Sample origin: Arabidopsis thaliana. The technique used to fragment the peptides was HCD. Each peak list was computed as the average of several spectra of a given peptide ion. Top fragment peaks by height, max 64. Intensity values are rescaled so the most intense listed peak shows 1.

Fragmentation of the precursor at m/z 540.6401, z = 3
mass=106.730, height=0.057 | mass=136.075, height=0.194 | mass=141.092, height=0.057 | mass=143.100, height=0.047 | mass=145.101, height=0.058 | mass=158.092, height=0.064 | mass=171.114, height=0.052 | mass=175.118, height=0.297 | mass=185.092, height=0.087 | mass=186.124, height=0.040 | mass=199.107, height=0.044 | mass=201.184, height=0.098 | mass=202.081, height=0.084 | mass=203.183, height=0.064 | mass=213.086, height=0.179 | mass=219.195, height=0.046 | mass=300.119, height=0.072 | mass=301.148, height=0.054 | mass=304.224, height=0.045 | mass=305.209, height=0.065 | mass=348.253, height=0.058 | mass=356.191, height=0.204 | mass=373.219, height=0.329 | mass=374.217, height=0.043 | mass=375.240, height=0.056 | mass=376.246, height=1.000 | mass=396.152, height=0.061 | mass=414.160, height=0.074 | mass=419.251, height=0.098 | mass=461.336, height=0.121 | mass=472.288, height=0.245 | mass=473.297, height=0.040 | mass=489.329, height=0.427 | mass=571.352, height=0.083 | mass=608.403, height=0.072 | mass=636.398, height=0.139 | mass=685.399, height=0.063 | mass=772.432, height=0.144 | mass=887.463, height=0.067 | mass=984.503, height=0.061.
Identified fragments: {"175.118": "y1", "373.219": "y3", "472.288": "y4", "571.352": "y5", "685.399": "y6", "772.432": "y7", "887.463": "y8", "984.503": "y9", "376.246": "b1", "489.329": "b2", "636.398": "b3", "158.092": "y1-NH3", "356.191": "y3-NH3", "348.253": "a1", "461.336": "a2", "608.403": "a3", "171.114": "int(PT-CO)", "185.092": "int(PD-CO)", "199.107": "int(PT)", "202.081": "int(SN)", "213.086": "int(PD)", "300.119": "int(PDS)", "301.148": "int(SNV)", "414.160": "int(PDSN)", "305.209": "tag ion", "374.217": "y3 isotope", "473.297": "y4 isotope"}
Sequences that fit:
#1 (itraq8)-AIFPDSNVVPTR (very high, 99%)
Share of listed intensity explained: 82% | Bond coverage: 10 of 11 | Protein: Protein POST-ILLUMINATION CHLOROPHYLL FLUORESCENCE INCREASE, chloroplastic (PIFI, Q9LVZ5) | Organism: Arabidopsis thaliana